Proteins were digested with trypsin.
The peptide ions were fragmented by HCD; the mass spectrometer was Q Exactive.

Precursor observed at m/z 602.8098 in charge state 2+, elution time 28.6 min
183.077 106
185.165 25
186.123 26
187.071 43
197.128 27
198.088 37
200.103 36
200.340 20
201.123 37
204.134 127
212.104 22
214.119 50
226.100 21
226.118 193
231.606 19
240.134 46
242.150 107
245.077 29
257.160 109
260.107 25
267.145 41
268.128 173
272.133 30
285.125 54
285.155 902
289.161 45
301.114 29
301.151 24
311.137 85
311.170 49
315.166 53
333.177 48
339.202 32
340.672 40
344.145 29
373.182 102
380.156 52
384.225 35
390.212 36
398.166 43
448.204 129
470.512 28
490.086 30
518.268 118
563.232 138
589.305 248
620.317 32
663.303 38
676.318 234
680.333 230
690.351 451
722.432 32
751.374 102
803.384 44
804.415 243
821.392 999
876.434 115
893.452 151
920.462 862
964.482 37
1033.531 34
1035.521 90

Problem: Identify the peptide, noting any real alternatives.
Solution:
* NGLVMTAQTNR - very high, 99%

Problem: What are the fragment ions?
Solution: 289.161 (y2+ +NR) | 390.212 (y3+ +T) | 518.268 (y4+ +Q) | 589.305 (y5+ +A) | 690.351 (y6+ +T) | 821.392 (y7+ +M) | 920.462 (y8+ +V) | 285.155 (b3+ +NGL) | 384.225 (b4+ +V) | 272.133 (y2-NH3+) | 373.182 (y3-NH3+) | 803.384 (y7-H2O+) | 267.145 (b3-H2O+) | 268.128 (b3-NH3+) | 257.160 (a3+) | 200.103 (AQ internal) | 301.151 (TAQ internal)
Probable second peptide in the scan: AVAAAAAPSSSFR (2+, m/z 603.32): 242.150 (b3+) | 680.333 (y6+) | 751.374 (y7+) | 893.452 (y9+) | 964.482 (y10+) | 1035.521 (y11+)